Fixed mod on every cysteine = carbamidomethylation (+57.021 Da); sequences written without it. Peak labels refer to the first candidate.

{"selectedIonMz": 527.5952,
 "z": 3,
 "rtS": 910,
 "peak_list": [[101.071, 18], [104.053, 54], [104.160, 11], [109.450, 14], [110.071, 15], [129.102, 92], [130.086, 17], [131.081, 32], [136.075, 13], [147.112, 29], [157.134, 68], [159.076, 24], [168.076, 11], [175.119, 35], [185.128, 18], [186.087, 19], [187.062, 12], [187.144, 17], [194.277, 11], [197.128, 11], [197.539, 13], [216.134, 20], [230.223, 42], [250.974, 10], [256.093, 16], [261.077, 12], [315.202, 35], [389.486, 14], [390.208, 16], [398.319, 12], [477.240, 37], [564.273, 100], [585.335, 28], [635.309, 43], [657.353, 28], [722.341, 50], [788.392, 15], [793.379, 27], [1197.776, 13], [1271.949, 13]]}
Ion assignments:
* 175.119 = y1 +R
* 390.208 = y3 +SQ
* 477.240 = y4 +S
* 564.273 = y5 +S
* 635.309 = y6 +A
* 722.341 = y7 +S
* 793.379 = y8 +A
* 185.128 = b2 +AL
* 657.353 = b6
* 788.392 = b7 +M
* 157.134 = a2
* 131.081 = internal AS-28
* 159.076 = internal AS
* 216.134 = internal SK
* 101.071 = immonium Q
* 104.053 = immonium M
Interpretation: ALSKQEMASASSSQR 0.99
Modifications: none | Molecular formula: C62H109N21O25S | Theoretical neutral mass: 1579.7624 Da | Mass error: +0.9 ppm | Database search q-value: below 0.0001 | Observed mass: 1579.764 Da | Stretches of unproven order: A1-L2, S3-E6, S13-Q14

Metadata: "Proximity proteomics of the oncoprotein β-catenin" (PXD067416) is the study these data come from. Sampled organism(s): Homo sapiens. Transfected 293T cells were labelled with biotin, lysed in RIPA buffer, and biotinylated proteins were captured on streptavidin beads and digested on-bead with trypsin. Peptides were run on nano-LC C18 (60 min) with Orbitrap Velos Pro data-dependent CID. Sample details: strain: HEK293T; material: cells, streptavidin pull-down of biotinylated proteins; treatment: biotin; dose: 500 µM biotin; time: 3 h biotin labelling; medium: DMEM with 10% fetal bovine serum. For digestion, trypsin was used. Instrument: LTQ Orbitrap Velos; fragmentation: HCD.